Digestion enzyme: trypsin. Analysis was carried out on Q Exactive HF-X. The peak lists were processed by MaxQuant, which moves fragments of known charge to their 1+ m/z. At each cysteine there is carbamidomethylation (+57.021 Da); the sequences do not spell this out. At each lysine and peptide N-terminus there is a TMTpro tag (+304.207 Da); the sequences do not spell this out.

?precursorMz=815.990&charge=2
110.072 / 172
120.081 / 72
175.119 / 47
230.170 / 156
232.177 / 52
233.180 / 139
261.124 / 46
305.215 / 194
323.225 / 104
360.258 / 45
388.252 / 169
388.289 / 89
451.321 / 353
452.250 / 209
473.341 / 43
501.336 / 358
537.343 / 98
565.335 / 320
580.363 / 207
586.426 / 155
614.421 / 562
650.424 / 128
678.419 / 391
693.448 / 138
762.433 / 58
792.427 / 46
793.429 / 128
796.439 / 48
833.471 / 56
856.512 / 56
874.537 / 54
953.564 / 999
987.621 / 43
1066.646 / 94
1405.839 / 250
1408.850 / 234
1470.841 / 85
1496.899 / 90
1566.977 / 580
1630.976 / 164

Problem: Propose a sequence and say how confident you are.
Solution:
#1 M(+15.99)LIPYIEK (0.95)

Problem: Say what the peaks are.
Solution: {"y1": 451.321, "y2": 580.363, "y3": 693.448, "y4": 856.512, "y5": 953.564, "y6": 1066.646, "b1": 452.250, "b2": 565.335, "b3": 678.419, "b2-CH4SO": 501.336, "b3-CH4SO": 614.421, "b5-CH4SO": 874.537, "b6-CH4SO": 987.621, "a2": 537.343, "a3": 650.424, "p": 1630.976, "int. PY": 261.124, "tag ion": 305.215}

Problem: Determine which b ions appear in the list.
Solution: b1, b2 and b3.

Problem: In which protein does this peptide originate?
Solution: Ubiquinone biosynthesis protein (COQ9, A0A9F5MX43), residues 200 to 207.

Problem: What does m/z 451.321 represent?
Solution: m/z: 451.321 | Ion: y1 | Description: the last residue (K), charge 1+

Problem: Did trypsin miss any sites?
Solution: No, none.